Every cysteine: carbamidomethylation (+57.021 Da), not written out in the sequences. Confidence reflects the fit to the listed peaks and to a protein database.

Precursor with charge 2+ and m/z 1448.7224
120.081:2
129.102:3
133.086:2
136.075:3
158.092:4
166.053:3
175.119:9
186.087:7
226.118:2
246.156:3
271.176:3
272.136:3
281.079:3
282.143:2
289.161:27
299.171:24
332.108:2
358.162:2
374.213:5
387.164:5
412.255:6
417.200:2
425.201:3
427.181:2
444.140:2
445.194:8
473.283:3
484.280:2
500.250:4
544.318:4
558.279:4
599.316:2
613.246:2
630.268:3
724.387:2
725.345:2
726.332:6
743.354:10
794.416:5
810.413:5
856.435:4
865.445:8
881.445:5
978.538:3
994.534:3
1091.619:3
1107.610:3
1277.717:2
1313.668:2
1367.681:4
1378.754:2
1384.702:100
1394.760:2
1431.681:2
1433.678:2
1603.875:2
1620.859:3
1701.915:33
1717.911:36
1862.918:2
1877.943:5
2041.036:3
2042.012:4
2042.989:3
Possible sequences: {"NAILSDEIYCPP[+15.9949]ETSVLLASYAVQAR": "likely"}
Observed mass: 2895.430 Da
Marked peaks:
175.119,y1
246.156,y2
374.213,y3
473.283,y4
544.318,y5
794.416,y7
865.445,y8
978.538,y9
1091.619,y10
1277.717,y12
1620.859,y15
1717.911,y16
1877.943,y17
186.087,b2
299.171,b3
412.255,b4
743.354,b7
856.435,b8
282.143,b3-17
725.345,b7-18
726.332,b7-17
158.092,a2
271.176,a3
332.108,int. SDE
358.162,int. DEI
417.200,int. ETSV
445.194,int. LSDE
136.075,immonium Y

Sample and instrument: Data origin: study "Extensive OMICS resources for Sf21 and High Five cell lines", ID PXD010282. The study's record names Spodoptera frugiperda and Trichoplusia ni. Conditions of this sample: strain: Sf21; material: cells; extract: tryptic peptides, high pH reversed-phase prefractionated; method: MaxQuant Andromeda peak list, HCD FTMS. Peptides were produced with trypsin as the protease. Peaks come from MaxQuant's processed lists, in which most multiply charged fragments are given as 1+.